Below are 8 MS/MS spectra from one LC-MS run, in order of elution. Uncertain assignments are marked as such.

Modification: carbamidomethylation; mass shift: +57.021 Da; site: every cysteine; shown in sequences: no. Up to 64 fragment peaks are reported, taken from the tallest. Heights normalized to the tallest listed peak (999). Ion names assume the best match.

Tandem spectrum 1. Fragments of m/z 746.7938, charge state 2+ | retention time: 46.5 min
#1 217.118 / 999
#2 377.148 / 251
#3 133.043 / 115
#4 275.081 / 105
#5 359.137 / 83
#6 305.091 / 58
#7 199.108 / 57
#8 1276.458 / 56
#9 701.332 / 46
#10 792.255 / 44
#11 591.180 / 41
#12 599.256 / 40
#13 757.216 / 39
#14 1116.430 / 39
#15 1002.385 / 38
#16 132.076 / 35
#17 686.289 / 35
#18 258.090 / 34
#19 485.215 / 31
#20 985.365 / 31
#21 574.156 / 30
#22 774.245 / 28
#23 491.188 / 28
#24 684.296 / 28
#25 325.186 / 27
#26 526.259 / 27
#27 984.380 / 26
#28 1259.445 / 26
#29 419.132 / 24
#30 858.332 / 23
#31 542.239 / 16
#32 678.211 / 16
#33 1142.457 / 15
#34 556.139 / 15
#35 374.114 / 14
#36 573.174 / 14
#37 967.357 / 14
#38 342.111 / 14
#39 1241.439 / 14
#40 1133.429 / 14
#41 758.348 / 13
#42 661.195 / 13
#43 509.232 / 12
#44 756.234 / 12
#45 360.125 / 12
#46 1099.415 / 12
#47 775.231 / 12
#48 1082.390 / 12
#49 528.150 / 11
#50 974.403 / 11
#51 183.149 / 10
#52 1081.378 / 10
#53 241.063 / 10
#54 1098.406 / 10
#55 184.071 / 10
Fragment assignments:
C(cam) immonium: 133.043
y_2-18: 199.108
y_2: 217.118
int. CP: 258.090
int. CN: 275.081
b_3: 305.091
int. PLN: 325.186
y_3-18: 359.137
y_3: 377.148
b_4: 419.132
int. PLNC: 485.215
y_4: 491.188
b_6-18: 573.174
b_6-17: 574.156
b_6: 591.180
b_7-17: 661.195
b_7: 678.211
y_6-17: 684.296
y_6: 701.332
y_7: 758.348
b_9-18: 774.245
b_9-17: 775.231
b_9: 792.255
b_11-18: 984.380
b_11-17: 985.365
b_11: 1002.385
b_12-18: 1098.406
b_12-17: 1099.415
b_12: 1116.430
b_13-17: 1259.445
b_13: 1276.458
Potential peptides:
  SGCNGDSGGPLNCPT: high
PTMs: only the fixed ones
Formula: C56H89N19O25S2
Monoisotopic mass: 1491.5718 Da
Error: +0.8 ppm
Observed mass: 1491.573 Da
Specificity: one end was not made by the enzyme
Order not fixed by the main ion series: S1-C3, G5-D6, P10-L11, P14-T15

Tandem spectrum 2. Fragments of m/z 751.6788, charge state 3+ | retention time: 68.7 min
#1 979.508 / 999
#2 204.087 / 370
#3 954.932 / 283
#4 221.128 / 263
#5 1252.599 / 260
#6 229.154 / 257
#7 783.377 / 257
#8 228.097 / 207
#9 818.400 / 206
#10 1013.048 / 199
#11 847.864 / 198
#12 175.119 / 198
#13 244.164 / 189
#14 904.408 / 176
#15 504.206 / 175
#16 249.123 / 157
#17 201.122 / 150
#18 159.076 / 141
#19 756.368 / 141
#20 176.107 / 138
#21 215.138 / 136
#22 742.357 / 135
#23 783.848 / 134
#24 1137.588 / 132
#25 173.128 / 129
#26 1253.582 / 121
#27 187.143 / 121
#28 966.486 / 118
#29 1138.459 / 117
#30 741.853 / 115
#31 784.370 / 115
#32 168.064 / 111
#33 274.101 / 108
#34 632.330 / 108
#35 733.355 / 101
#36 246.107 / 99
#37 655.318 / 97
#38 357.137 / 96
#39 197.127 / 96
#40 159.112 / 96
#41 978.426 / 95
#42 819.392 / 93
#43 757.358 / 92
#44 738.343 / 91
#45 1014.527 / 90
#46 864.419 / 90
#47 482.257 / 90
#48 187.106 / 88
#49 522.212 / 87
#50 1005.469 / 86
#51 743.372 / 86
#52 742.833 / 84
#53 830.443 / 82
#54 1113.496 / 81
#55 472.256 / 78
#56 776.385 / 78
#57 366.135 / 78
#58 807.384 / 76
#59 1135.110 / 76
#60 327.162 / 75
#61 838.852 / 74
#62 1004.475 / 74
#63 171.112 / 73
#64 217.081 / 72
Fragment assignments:
y_1: 175.119
y_5: 632.330
b_6: 655.318
b_7-18: 738.343
y_6-18: 743.372
b_7: 756.368
y_7: 818.400
y_8: 978.426
y_9: 1138.459
Potential peptides:
  AFEHGITPIM(ox)CCGESLEQR selected as M+2: fairly high
PTMs: oxidation on M10
Formula: C93H147N27O32S3
Monoisotopic mass: 2249.9868 Da
Observed mass: 2252.015 Da (M+2 peak)
Order not fixed by the main ion series: A1-I6, P8-M10, G13-E14, S15-Q18

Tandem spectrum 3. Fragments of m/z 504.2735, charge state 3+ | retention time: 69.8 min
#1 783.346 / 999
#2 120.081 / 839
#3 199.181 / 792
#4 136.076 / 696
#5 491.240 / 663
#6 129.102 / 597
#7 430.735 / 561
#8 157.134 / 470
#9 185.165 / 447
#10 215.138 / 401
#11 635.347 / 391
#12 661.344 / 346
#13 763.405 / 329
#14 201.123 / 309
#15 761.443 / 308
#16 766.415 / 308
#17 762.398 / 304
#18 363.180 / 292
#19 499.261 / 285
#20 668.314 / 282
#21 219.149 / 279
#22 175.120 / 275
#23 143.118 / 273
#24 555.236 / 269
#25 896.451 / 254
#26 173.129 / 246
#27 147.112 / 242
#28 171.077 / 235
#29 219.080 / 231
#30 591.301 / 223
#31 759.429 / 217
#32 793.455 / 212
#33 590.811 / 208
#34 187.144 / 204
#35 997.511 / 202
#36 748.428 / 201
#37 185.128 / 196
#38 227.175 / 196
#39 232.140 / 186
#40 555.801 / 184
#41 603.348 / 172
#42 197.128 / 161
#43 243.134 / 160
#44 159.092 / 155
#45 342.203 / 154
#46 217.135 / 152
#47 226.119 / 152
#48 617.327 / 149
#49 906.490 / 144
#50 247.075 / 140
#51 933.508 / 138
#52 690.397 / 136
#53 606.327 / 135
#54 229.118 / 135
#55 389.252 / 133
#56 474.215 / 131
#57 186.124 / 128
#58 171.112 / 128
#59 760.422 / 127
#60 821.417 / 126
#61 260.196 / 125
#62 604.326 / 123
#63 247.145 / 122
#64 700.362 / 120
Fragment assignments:
Y immonium: 136.076
y_1: 175.120
y_2: 232.140
y_3: 363.180
y_4-17: 474.215
y_4: 491.240
y_5: 604.326
b_5-18: 617.327
b_5: 635.347
y_6: 661.344
b_6: 748.428
y_7: 762.398
y_7+i: 763.405
b_8: 906.490
Potential peptides:
  KLYETLTGIQMGR selected as M+1: high
PTMs: none
Formula: C66H112N18O20S
Monoisotopic mass: 1508.8021 Da
Observed mass: 1509.799 Da (M+1 peak)
Order not fixed by the main ion series: K1-T5

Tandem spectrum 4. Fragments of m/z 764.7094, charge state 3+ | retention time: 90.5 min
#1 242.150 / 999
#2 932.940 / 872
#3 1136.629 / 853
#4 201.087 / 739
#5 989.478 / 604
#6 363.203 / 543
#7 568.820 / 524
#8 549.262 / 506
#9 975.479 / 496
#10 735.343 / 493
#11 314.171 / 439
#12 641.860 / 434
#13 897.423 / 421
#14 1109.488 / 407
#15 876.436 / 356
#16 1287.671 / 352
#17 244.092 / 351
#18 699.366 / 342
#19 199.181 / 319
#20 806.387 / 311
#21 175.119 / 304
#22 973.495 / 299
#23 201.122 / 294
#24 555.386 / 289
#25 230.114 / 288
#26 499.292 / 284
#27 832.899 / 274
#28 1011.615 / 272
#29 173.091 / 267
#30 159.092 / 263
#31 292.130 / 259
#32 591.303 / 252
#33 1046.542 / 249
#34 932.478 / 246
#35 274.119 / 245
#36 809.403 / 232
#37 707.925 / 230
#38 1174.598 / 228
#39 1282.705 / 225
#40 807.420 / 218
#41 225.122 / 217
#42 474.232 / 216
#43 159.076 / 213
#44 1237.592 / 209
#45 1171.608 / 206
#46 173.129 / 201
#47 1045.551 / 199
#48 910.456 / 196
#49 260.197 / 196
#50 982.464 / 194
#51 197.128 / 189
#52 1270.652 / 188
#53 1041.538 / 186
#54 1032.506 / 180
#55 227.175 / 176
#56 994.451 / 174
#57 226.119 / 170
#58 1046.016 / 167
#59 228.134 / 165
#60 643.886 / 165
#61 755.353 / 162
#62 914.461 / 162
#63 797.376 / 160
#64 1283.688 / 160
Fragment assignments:
W immonium: 159.092
a_2: 173.091
y_1: 175.119
b_2: 201.087
b_3: 314.171
y_3: 363.203
y_4-18: 474.232
y_5: 549.262
y_6: 735.343
y_14^2: 797.376
y_7: 806.387
y_15^2: 832.899
y_16^2: 897.423
y_17^2: 932.940
y_18^2: 989.478
y_9: 994.451
y_19^2: 1046.016
y_10: 1109.488
y_11: 1237.592
Potential peptides:
  EAIIAEANELKDSTAWGETSR selected as M+1: high
PTMs: none
Formula: C97H155N27O37
Monoisotopic mass: 2290.1077 Da
Observed mass: 2291.106 Da (M+1 peak)
Order not fixed by the main ion series: E1-A2, N8-L10, S13-T14, G17-E18, T19-S20

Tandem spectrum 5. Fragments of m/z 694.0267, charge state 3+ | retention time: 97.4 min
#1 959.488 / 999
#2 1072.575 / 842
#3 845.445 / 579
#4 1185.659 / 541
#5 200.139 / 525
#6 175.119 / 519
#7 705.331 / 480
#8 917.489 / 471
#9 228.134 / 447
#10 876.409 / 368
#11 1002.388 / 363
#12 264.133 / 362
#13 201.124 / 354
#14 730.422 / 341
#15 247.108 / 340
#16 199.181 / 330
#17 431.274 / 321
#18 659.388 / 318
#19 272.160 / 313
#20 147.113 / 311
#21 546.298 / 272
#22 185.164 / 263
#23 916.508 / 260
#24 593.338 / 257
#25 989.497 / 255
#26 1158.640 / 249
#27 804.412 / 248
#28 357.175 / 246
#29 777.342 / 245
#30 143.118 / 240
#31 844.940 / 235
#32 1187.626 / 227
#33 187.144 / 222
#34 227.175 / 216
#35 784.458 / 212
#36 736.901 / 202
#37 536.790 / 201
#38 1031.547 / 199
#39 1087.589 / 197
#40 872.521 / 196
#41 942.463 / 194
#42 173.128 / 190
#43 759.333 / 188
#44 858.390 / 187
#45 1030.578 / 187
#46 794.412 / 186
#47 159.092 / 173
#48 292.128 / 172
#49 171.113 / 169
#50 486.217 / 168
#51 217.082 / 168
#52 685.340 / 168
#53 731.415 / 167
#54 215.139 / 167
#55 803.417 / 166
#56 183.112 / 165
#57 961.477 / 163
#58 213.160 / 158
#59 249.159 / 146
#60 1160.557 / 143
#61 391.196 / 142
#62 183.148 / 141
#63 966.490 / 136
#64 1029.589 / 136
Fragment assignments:
int. VT-28: 173.128
y_1: 175.119
int. VT-18: 183.112
int. VI-28: 185.164
int. IL-28: 199.181
int. LN-28: 200.139
int. VT: 201.124
int. VI: 213.160
int. TD: 217.082
int. IL: 227.175
int. LN: 228.134
a_2: 264.133
b_2: 292.128
int. LDAG: 357.175
b_3: 391.196
y_4: 431.274
y_10^2: 536.790
y_5: 546.298
y_11^2: 593.338
y_6: 659.388
y_7: 730.422
y_14^2: 736.901
b_7-18: 777.342
y_15^2: 794.412
y_16^2: 844.940
y_8: 845.445
b_8-18: 876.409
y_9-17: 942.463
y_9: 959.488
b_9-18: 989.497
y_10: 1072.575
y_11: 1185.659
Potential peptides:
  QYVTDTSVILNDALDAGKR selected as M+1: high
PTMs: none
Formula: C89H147N25O32
Monoisotopic mass: 2078.0644 Da
Observed mass: 2079.058 Da (M+1 peak)
Order not fixed by the main ion series: Q1-Y2, T6-V8, A16-K18

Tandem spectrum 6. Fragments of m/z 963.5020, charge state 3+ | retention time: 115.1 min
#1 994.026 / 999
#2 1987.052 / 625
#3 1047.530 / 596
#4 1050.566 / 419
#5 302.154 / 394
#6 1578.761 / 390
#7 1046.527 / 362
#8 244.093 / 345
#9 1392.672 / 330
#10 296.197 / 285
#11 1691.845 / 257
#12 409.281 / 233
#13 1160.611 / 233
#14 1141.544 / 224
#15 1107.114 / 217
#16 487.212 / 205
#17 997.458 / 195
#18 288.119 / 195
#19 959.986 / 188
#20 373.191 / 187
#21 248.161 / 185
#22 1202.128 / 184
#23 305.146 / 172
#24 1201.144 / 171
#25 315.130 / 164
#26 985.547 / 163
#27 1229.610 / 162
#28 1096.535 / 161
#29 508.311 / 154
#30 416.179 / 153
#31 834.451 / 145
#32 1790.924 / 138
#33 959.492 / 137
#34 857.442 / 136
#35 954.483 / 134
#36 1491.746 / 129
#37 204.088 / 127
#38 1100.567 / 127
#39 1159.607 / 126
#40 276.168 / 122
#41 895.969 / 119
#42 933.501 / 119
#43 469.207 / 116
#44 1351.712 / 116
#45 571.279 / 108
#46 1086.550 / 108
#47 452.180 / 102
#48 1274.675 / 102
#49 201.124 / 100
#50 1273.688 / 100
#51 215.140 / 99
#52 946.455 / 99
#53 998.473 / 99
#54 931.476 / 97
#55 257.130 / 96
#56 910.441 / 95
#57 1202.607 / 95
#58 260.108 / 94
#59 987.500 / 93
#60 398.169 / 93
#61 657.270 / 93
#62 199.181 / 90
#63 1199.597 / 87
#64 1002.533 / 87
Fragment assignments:
int. IS: 201.124
int. IT: 215.140
int. DQ: 244.093
y_2: 248.161
int. AGM: 260.108
b_3: 288.119
int. PVV: 296.197
int. GMI: 302.154
int. ADQ: 315.130
int. AGMI: 373.191
b_4-18: 398.169
int. IPVV: 409.281
b_4: 416.179
b_5-18: 469.207
b_5: 487.212
y_4: 508.311
b_7-18: 657.270
y_7: 857.442
y_15^2: 895.969
y_8: 985.547
y_17^2: 994.026
y_18^2: 1050.566
y_9: 1100.567
y_19^2: 1107.114
y_21^2: 1201.144
y_10: 1229.610
y_11: 1392.672
y_12: 1491.746
y_13: 1578.761
y_14: 1691.845
y_15: 1790.924
y_17: 1987.052
Potential peptides:
  TADQAGMIIPVVISVYEDKSFDFITK selected as M+1: high
PTMs: none
Formula: C132H207N29O41S
Monoisotopic mass: 2886.4725 Da
Observed mass: 2887.484 Da (M+1 peak)
Order not fixed by the main ion series: T1-D3, G6-M7, P10-V11, S20-D22, F23-I24, T25-K26

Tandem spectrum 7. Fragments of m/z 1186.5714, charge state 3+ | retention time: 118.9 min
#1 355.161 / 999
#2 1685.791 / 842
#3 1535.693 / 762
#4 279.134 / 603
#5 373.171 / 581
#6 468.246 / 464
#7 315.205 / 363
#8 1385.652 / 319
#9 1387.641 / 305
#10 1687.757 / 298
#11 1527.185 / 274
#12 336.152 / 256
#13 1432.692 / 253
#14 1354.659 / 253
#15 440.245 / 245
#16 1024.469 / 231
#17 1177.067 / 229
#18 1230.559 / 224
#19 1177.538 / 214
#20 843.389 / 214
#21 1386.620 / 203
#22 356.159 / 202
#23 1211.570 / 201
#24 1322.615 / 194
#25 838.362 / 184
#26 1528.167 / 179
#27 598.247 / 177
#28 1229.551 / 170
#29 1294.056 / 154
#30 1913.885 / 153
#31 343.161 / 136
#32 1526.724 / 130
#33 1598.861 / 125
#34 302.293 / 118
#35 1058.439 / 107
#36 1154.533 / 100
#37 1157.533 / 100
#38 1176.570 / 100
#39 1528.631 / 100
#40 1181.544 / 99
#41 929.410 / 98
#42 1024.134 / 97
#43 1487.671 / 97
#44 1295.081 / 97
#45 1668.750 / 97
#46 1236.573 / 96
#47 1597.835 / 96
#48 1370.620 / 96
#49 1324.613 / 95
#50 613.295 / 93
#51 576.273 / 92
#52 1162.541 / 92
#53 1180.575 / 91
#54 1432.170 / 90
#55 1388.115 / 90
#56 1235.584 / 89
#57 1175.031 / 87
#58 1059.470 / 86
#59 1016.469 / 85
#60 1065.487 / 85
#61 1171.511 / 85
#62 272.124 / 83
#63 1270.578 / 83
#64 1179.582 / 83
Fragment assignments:
b_3: 272.124
b_4-18: 355.161
b_4: 373.171
b_5-18: 468.246
y_4: 576.273
int. PALW(ox)E: 613.295
y_6: 838.362
y_14^2: 843.389
y_8: 1065.487
y_21^2: 1229.551
y_10: 1235.584
y_22^2: 1294.056
y_11: 1322.615
y_23-17^2: 1386.620
y_26-18^2: 1526.724
y_26-17^2: 1527.185
y_26^2: 1535.693
y_14-17: 1668.750
y_14: 1685.791
y_16: 1913.885
Potential peptides:
  DVGTIPALW(ox)EANMEVLDPEHSGINLFDENWK selected as M+2: medium
  DVGTIP(ox)ALWEANMEVLDPEHSGINLFDENWK selected as M+2: very low
  DVGTIPALWEANM(ox)EVLDPEHSGINLFDENWK selected as M+2: very low
Observed mass: 3556.692 Da (M+2 peak)

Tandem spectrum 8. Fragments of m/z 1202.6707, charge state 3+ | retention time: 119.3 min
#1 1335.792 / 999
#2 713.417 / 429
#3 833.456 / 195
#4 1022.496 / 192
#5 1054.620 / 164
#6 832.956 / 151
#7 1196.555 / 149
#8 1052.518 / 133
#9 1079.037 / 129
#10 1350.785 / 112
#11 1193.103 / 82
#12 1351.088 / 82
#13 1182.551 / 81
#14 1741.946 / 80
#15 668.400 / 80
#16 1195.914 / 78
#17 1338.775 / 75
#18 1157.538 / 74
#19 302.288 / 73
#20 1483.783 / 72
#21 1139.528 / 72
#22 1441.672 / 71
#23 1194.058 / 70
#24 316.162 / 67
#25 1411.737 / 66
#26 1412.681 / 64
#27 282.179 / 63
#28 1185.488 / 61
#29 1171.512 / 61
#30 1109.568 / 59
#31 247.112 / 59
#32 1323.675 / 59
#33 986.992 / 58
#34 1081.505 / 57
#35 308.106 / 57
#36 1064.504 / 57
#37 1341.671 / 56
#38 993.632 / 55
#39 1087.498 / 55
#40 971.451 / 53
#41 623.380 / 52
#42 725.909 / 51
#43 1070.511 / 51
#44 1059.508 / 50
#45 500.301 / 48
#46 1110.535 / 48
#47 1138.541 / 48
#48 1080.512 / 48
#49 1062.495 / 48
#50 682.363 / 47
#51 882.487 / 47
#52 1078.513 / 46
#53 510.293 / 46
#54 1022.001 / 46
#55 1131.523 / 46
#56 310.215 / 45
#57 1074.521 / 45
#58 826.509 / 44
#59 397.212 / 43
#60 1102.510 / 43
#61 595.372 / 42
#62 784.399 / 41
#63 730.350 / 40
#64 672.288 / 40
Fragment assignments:
int. PAI: 282.179
int. PAIDI: 510.293
b_11-17^2: 595.372
y_13^2: 668.400
y_7: 713.417
b_13^2: 725.909
y_8: 826.509
b_15^2: 832.956
b_15^2+i: 833.456
b_16^2: 882.487
b_9: 993.632
y_10: 1054.620
y_13: 1335.792
y_16: 1741.946
Potential peptides:
  LVETLKPLVVNDEVDVVFCVPAIDIIPVVEAAK selected as M+2: fairly high
PTMs: only the fixed ones
Formula: C166H275N37O49S
Monoisotopic mass: 3602.9885 Da
Observed mass: 3604.990 Da (M+2 peak)
Order not fixed by the main ion series: L1-V9, V10-E13, V14-D15, F18-V20, P21-I23, D24-I25, P27-K33

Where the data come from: The digesting enzyme was trypsin.